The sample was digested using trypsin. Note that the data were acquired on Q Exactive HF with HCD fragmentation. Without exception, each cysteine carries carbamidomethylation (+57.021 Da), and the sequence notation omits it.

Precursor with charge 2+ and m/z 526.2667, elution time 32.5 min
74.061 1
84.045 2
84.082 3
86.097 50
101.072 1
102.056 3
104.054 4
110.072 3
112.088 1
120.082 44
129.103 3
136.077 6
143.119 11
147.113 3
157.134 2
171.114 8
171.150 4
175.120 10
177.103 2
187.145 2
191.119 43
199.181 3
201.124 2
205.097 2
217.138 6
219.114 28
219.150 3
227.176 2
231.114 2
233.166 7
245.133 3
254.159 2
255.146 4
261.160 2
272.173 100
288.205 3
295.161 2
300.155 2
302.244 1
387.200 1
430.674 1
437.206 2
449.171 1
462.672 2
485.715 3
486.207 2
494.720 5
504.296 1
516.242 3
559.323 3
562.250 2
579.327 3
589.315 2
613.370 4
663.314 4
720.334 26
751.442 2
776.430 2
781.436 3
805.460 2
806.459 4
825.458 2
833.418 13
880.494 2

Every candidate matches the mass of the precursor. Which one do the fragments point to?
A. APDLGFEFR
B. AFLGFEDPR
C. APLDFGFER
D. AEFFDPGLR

Option B.

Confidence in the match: almost certain, 99%
Fragment matches: y1 = 175.120 | y2 = 272.173 | y3 = 387.200 | y4 = 516.242 | y5 = 663.314 | y6 = 720.334 | y7 = 833.418 | b2 = 219.114 | y2-17 = 255.146 | a2 = 191.119 | internal-LG-28 = 143.119 | internal-LG = 171.114 | internal-GF-28 = 177.103 | internal-GF = 205.097 | internal-FL-28 = 233.166 | internal-FL = 261.160 | internal-GFED = 449.171 | immonium E-18 = 84.045 | immonium L/I = 86.097 | immonium E = 102.056 | immonium R-17 = 112.088 | immonium F = 120.082